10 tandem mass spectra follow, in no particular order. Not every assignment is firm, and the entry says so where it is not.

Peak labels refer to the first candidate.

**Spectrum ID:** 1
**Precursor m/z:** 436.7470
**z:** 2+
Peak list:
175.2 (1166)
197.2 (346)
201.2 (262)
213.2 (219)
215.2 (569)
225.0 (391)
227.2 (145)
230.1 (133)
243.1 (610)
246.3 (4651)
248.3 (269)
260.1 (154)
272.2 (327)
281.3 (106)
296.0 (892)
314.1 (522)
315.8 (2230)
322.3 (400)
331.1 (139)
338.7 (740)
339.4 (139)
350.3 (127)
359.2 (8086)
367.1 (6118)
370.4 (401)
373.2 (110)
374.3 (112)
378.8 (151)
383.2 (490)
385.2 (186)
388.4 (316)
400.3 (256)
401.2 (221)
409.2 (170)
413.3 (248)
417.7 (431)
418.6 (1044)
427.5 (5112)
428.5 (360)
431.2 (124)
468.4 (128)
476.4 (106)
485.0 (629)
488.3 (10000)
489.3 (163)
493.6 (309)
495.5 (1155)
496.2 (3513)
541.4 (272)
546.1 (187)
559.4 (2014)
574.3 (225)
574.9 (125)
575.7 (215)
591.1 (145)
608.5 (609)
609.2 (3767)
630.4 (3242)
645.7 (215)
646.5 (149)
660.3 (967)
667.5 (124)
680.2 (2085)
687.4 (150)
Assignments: -
First choice: none found

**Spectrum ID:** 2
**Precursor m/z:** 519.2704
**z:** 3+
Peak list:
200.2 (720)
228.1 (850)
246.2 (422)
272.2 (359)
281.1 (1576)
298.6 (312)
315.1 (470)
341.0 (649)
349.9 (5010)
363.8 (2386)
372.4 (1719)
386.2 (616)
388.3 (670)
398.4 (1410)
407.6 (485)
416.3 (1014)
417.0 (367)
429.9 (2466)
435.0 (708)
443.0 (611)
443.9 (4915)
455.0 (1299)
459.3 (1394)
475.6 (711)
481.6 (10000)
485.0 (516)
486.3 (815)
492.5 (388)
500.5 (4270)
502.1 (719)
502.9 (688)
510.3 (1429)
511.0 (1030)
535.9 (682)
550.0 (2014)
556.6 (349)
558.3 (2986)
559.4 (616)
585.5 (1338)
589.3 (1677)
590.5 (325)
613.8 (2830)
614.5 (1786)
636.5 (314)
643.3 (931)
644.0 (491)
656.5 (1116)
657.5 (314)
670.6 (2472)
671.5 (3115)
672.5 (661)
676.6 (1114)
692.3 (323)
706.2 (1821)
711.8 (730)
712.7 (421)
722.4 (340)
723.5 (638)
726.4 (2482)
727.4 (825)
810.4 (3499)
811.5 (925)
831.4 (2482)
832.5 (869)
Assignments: -
First choice: not identified

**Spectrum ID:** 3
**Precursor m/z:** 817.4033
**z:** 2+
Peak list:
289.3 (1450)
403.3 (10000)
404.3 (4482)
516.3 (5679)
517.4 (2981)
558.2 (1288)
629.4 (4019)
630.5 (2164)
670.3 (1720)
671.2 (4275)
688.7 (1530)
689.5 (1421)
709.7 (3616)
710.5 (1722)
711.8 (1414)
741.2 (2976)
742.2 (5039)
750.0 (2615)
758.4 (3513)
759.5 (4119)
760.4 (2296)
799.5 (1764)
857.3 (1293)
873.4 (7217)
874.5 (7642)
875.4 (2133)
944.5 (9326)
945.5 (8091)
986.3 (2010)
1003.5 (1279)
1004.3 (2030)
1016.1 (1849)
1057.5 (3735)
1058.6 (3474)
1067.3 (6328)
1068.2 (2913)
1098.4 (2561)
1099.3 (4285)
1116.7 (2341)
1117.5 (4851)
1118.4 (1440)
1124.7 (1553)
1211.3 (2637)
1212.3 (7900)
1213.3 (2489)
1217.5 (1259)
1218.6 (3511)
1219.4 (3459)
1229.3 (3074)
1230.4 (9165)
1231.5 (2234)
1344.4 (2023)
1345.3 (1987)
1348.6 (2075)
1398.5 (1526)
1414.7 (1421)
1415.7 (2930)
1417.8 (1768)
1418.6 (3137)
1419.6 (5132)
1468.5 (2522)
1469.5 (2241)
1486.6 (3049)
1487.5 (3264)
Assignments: -
First choice: unidentified

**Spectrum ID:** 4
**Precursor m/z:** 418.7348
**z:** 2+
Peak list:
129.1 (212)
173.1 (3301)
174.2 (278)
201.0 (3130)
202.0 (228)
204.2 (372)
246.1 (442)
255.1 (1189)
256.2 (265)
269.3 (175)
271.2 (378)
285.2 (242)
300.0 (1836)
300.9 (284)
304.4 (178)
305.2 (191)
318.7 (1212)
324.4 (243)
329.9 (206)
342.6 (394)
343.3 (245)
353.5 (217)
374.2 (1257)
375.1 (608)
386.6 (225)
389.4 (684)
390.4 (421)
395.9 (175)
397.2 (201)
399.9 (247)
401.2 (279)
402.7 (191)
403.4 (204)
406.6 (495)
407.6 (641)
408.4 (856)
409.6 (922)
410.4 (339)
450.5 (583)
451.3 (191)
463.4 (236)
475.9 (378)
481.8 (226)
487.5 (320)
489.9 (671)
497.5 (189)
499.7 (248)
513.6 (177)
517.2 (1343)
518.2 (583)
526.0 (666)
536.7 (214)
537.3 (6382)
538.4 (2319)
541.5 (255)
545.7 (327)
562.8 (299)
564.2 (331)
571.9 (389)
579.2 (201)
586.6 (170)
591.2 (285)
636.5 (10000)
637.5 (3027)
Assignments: 173.1 -> a2, 201.0 -> b2, 246.1 -> y2, 300.0 -> b3, 318.7 -> y5²⁺, 374.2 -> y3, 409.6 -> parent-H2O²⁺, 463.4 -> b4, 537.3 -> y4, 538.4 -> y4 iso1, 591.2 -> b5, 636.5 -> y5, 637.5 -> y5 iso1
First choice: SLVYQAR [medium]

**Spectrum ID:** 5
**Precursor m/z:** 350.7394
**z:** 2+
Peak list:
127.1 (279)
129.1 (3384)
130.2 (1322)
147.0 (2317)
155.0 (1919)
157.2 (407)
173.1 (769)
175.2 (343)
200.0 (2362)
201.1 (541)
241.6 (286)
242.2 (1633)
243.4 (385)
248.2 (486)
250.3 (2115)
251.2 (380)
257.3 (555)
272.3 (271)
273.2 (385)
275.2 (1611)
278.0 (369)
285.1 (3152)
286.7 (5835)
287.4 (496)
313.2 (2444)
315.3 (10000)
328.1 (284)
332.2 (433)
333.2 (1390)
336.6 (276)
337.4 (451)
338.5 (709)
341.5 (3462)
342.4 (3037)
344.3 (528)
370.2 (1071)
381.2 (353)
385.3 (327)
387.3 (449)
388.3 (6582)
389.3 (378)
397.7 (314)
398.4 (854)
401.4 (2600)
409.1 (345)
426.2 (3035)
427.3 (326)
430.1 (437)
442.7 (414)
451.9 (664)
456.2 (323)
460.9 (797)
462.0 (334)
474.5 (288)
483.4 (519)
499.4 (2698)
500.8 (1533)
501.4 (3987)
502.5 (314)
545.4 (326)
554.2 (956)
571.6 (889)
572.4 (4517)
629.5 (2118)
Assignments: 129.1 -> b2, 147.0 -> y1, 200.0 -> b3, 275.2 -> y2, 286.7 -> y5²⁺, 313.2 -> b4, 315.3 -> y6²⁺, 341.5 -> parent-H2O²⁺, 370.2 -> y3-H2O, 388.3 -> y3, 389.3 -> y3 iso1, 426.2 -> b5, 427.3 -> b5 iso1, 501.4 -> y4, 502.5 -> y4 iso1, 554.2 -> b6, 572.4 -> y5, 629.5 -> y6
First choice: AGAIIKK [fairly high]
Modifications: none; Calculated monoisotopic mass: 699.4643 Da

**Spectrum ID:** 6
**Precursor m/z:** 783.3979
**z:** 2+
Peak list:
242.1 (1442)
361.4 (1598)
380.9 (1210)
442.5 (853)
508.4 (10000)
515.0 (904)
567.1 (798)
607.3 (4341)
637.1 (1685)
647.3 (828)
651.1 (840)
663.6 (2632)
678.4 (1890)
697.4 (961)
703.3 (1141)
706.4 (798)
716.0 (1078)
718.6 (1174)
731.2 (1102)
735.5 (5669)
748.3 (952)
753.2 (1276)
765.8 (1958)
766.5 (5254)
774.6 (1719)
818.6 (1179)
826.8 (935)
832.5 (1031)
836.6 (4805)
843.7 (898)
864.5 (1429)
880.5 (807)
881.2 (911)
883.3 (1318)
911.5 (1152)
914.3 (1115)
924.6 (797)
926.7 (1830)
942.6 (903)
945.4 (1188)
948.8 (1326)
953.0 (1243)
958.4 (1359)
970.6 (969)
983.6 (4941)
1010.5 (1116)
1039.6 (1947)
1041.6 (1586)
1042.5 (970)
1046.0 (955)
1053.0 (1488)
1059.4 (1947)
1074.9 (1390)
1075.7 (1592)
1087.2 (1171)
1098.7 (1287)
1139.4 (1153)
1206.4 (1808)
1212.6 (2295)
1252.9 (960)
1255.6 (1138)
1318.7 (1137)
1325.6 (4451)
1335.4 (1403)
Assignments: -
First choice: unassigned

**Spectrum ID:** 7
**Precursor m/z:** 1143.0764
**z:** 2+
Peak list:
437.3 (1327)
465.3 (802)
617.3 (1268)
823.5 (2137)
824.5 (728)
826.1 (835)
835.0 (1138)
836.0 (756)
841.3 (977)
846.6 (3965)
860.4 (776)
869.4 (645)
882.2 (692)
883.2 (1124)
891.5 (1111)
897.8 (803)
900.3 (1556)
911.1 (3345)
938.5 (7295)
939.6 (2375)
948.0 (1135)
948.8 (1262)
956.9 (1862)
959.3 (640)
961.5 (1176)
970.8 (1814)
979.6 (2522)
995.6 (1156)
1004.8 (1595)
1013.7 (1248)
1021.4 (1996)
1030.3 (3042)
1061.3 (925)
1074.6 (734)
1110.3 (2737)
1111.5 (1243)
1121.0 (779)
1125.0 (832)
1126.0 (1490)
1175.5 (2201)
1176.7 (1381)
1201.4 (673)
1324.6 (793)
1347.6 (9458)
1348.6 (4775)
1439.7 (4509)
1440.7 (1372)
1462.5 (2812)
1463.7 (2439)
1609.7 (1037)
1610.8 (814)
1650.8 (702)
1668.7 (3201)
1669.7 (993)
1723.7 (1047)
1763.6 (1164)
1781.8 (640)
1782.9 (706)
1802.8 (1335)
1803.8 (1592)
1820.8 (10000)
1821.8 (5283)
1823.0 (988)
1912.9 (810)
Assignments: -
First choice: no peptide assigned

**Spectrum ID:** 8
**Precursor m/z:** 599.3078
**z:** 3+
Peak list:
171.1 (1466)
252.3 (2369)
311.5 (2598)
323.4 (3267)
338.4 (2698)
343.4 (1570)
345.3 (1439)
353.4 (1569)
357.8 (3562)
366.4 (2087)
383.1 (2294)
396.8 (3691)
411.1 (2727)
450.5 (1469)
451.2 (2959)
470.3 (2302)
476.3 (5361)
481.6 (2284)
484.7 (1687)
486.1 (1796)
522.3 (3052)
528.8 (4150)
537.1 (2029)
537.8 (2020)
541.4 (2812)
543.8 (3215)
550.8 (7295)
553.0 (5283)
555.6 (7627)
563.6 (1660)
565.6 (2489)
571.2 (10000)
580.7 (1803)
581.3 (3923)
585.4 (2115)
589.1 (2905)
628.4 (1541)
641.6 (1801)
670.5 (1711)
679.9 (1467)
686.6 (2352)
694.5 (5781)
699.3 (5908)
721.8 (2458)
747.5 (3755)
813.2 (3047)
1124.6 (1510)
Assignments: -
First choice: unidentified

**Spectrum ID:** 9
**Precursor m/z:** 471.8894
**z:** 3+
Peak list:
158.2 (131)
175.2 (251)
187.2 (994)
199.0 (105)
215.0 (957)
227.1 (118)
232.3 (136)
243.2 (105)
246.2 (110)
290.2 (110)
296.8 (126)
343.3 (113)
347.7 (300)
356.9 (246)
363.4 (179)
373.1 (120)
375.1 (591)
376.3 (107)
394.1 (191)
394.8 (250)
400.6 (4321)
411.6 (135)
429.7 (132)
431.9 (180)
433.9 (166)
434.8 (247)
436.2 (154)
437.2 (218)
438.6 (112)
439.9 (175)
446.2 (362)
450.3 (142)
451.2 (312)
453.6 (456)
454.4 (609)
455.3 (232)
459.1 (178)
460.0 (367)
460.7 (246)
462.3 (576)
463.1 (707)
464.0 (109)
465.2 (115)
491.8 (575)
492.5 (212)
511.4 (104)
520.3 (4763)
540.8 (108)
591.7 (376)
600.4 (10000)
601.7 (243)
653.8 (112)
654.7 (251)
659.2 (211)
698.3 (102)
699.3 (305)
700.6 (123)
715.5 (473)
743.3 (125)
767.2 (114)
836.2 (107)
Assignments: 175.2 -> y1, 187.2 -> a2 or y3²⁺, 215.0 -> b2, 375.1 -> b3, 376.3 -> b3 iso1, 400.6 -> y12³⁺, 434.8 -> y8²⁺, 463.1 -> y9²⁺, 491.8 -> y10²⁺, 520.3 -> y11²⁺, 600.4 -> y12²⁺
First choice: DVC[Carbamidomethyl]GGGTGHAEVVR [fairly high]
Modifications: carbamidomethylation on C3; Calculated monoisotopic mass: 1412.6467 Da; Protein: Peptide methionine sulfoxide reductase A2-1 (MSRA2-1, Q7XUP7)

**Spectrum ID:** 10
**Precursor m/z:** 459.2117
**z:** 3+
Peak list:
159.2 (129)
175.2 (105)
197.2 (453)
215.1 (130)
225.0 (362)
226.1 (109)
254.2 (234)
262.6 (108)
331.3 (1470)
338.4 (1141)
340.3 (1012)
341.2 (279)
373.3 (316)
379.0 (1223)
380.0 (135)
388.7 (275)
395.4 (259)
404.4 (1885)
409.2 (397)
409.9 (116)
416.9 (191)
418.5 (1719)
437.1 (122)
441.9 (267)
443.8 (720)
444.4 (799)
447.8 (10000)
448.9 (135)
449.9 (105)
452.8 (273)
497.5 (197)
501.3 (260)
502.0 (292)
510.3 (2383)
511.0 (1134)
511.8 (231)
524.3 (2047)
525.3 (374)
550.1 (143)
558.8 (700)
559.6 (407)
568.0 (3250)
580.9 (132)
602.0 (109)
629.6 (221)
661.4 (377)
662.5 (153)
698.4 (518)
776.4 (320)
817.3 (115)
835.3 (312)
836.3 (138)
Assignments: -
First choice: not identified

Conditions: The sample is from Oryza sativa. Proteins were proteolysed with trypsin. These spectra were measured on LTQ Orbitrap. Fragment m/z values are accurate only to about 0.5.